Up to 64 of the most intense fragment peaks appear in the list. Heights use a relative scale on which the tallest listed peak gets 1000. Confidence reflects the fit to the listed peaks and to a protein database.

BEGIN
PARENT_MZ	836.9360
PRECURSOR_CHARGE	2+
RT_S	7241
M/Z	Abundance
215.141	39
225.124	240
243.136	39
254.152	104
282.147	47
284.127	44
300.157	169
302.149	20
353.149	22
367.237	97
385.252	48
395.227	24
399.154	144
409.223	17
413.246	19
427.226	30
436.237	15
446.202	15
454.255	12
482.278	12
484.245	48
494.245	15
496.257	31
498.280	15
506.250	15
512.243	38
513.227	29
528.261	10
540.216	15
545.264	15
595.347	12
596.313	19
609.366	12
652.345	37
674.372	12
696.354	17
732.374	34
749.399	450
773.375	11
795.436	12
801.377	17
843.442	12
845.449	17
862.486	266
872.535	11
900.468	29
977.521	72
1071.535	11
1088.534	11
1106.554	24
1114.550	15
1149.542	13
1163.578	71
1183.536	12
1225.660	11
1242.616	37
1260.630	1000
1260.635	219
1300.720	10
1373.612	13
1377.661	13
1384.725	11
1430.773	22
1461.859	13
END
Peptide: ELGIPGEDLPGVYSAR
Conf.: high
Calculated mass: 1671.8468 Da; Bonds covered: 10 of 15; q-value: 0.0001; Observed mass: 1671.857 Da; Residues the ladder does not order: E1-L2, G11-V12, Y13-R16
Identified fragments: a2 at 215.141 | b2-H2O at 225.124 | b2 at 243.136 | internal PGV at 254.152 | b3-H2O at 282.147 | internal PGE at 284.127 | b3 at 300.157 | internal LPGV at 367.237 | b4-H2O at 395.227 | internal PGED at 399.154 | b4 at 413.246 | y4 at 496.257 | y10-NH3++ at 545.264 | y6 at 652.345 | b7 at 696.354 | y7-NH3 at 732.374 | y7 at 749.399 | y8-NH3 at 845.449 | y8 at 862.486 | y9 at 977.521 | y10-H2O at 1088.534 | y10 at 1106.554 | y11 at 1163.578 | y12-H2O at 1242.616 | y12 at 1260.630

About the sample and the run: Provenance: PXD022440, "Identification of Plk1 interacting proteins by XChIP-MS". The sample was taken from Xenopus laevis. Recorded for this sample: material: chromatin immunoprecipitate from sperm nuclei replicated in egg extract; extract: formaldehyde cross-linked chromatin immunoprecipitation, in-gel tryptic digest. Cleaved with trypsin. The peptides were measured on TripleTOF 4600.